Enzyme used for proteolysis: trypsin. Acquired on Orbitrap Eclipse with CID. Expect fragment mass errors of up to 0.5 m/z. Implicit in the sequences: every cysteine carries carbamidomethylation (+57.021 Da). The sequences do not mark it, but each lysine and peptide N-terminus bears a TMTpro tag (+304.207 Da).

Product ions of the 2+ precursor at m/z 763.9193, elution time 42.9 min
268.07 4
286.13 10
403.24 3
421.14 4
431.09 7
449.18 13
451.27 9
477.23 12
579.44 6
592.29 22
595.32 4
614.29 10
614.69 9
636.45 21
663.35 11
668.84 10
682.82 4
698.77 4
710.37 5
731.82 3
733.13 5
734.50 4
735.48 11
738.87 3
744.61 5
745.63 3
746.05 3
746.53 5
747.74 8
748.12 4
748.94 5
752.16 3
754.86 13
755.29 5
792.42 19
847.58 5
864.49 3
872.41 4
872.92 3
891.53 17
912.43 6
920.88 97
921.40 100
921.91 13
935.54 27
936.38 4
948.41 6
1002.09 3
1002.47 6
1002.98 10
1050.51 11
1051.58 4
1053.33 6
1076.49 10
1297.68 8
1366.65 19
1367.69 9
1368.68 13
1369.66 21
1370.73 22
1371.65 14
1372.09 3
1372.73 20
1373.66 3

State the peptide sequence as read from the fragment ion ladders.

The neutral mass is 1525.824 Da for the 2+ precursor at m/z 763.9193.

Take water plus a proton (19.018) as the start and read the y series from the C-terminus:
y1 451.27: +432.25 = K(+304.21)
y(n) 579.44: +128.17 = a gap, perhaps Q, or A + G
y(n) 636.45: +57.01 = G
y(n) 735.48: +99.03 = V
y(n) 864.49: +129.01 = E
y(n) 935.54: +71.05 = A
y(n) 1050.51: +114.97 = D
MH+ - last y ion: 476.32 = a gap, perhaps A + T, or D + G, after taking off the terminal +304.21

b-ion ladder, read starting at the N-terminus, from a single proton (1.007):
b2 477.23: +476.22 = a gap, perhaps A + T, or D + G, after taking off the terminal +304.21
b3 592.29: +115.06 = D
b4 663.35: +71.06 = A
b5 792.42: +129.07 = E
b6 891.53: +99.11 = V
b7 948.41: +56.88 = G
b(n) 1076.49: +128.08 = a gap, perhaps Q, or A + G
Spacing between the final b ion and MH+ minus water: 432.33 = K(+304.21)

These singly charged ions give only part of the sequence: (476.22 Da)DAEVG(128.08 Da)K.

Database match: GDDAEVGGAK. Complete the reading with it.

476.22: [TMTpro]-GD, 476.256 by calculation
128.08: GA, 128.059 by calculation
Its calculated mass is 1525.823 Da, and the precursor gives 1525.824.

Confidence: almost certain, 99%
Assigned peaks:
ion	m/z
a2	449.18
y1	451.27
b2	477.23
y3	579.44
b3	592.29
y4	636.45
b4	663.35
y5	735.48
parent-H2O++	754.86
b5	792.42
y6-NH3	847.58
y6	864.49
b6	891.53
y7	935.54
y7 13C	936.38
b7	948.41
y8	1050.51
y8 13C	1051.58
b9	1076.49